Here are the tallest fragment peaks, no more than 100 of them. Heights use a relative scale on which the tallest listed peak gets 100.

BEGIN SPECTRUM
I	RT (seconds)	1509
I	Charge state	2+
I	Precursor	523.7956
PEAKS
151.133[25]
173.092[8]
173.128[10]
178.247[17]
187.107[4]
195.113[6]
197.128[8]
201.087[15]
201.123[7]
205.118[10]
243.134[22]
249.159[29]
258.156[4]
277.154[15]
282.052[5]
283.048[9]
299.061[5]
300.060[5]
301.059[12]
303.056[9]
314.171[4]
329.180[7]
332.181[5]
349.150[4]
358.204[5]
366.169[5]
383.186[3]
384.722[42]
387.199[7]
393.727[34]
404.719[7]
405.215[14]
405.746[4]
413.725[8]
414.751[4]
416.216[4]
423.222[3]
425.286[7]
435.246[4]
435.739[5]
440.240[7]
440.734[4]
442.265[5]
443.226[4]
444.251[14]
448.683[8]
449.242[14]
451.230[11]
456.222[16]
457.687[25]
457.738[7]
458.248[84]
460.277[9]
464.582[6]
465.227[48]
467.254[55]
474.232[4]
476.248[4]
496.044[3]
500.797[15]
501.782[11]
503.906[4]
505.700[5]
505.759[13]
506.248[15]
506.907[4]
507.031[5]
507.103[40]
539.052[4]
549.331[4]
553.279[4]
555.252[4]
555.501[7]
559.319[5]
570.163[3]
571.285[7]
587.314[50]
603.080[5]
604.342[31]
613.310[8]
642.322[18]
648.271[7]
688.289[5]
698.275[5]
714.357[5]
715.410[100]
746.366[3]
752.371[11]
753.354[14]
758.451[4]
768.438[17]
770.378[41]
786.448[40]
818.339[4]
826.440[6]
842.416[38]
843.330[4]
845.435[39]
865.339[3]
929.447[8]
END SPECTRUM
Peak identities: b6 at 715.410, b8^2+ at 458.248, b5 at 587.314, b7-H2O^2+ at 384.722, b7 at 786.448, b7^2+ at 393.727, y2-H2O at 243.134, b7-H2O at 768.438, b4-H2O at 456.222, b8-H2O^2+ at 449.242, y4 at 460.277, int KAE at 329.180, b3 at 387.199, y4-H2O at 442.265, y3 at 332.181, a5 at 559.319, b6^2+ at 358.204, a7 at 758.451, y3-H2O at 314.171, b4 at 474.232, b2 at 258.156
Best match: TRESLKAEL [near certain]
Precursor error: -0.1 ppm
Matched intensity: 36%
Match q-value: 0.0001
From protein: Structural maintenance of chromosomes protein 3 (SMC3, Q9UQE7)
Protein's organism: Homo sapiens
Observed mass: 1045.577 Da
Residues the ladder does not order: T1-R2

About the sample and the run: The sample was obtained from Homo sapiens. Conditions of this sample: material: CD34-enriched hematopoietic progenitor cells from mobilized blood; clinical group: benign (no hematological malignancy); extract: HLA class I peptides (W6/32 immunoaffinity); method: nano-LC-MS/MS, Orbitrap Fusion Lumos, CID, positive. The peptides were not produced by a protease digestion step. Peptides were fragmented with CID.